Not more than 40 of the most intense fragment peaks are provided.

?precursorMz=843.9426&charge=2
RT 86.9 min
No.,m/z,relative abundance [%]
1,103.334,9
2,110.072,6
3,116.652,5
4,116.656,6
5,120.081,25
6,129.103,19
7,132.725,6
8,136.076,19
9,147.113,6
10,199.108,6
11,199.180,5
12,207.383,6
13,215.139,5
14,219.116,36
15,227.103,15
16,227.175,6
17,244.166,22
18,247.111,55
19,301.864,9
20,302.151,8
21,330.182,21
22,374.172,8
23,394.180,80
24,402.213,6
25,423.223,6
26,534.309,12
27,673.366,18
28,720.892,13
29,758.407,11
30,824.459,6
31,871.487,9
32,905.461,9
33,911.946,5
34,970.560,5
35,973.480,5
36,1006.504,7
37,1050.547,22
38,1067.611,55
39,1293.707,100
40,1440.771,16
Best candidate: no peptide assigned
Precursor neutral mass: 1685.871 Da

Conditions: Proteins were proteolysed with trypsin. Run on Q Exactive HF.